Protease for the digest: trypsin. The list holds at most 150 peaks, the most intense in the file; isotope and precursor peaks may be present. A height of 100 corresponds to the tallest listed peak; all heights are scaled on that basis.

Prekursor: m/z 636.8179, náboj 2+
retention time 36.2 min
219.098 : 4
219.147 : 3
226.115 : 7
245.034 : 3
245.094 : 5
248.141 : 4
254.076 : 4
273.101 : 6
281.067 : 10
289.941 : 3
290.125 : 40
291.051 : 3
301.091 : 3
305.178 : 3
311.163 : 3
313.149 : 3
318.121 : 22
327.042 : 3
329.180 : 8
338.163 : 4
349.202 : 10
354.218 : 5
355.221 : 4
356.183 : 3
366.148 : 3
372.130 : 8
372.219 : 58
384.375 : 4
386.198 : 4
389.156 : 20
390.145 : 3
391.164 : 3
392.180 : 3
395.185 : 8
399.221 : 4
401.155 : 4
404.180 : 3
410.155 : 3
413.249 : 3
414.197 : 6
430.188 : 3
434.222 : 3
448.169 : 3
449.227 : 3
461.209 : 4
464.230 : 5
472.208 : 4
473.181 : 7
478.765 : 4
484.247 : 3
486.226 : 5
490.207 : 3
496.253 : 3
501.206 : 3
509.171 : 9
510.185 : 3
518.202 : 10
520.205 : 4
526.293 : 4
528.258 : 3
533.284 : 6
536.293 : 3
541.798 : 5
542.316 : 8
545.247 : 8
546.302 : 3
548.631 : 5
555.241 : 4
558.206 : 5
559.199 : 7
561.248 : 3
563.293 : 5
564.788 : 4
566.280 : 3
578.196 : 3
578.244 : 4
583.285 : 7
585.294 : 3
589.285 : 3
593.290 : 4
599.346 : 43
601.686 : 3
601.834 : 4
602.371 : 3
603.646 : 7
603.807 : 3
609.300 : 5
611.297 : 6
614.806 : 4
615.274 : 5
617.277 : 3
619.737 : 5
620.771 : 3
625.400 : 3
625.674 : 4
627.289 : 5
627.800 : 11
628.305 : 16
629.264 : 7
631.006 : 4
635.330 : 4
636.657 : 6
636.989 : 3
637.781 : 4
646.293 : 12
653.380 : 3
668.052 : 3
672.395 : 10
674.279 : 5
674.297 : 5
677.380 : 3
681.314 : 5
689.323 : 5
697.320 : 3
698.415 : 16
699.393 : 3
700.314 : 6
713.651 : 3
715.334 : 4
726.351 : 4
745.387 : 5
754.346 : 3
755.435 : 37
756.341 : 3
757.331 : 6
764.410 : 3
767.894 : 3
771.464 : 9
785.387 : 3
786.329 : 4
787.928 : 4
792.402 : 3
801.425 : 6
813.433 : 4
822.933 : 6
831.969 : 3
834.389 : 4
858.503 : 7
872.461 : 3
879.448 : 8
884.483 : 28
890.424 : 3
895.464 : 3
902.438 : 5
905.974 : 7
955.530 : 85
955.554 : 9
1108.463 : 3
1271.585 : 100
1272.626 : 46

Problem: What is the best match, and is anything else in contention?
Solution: WMAEGVGAVPGAK
Reliability: very strong
Close rivals: none

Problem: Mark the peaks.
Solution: 372.219 (y4) | 542.316 (y6 +AV) | 599.346 (y7 +G) | 698.415 (y8 +V) | 755.435 (y9 +G) | 884.483 (y10 +E) | 955.530 (y11 +A) | 318.121 (b2 +WM) | 389.156 (b3 +A) | 518.202 (b4 +E) | 674.297 (b6 +GV) | 434.222 (y10-NH3^2) | 290.125 (a2) | 490.207 (a4) | 646.293 (a6) | 628.305 (precursor-NH3^2) | 1272.626 (precursor) | 226.115 (internal-PGA)

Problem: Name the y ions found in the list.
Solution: y4, y6, y7, y8, y9, y10 and y11.

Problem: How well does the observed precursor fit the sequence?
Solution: Taking 636.8239 as the calculated m/z, the error equals -9.4 ppm.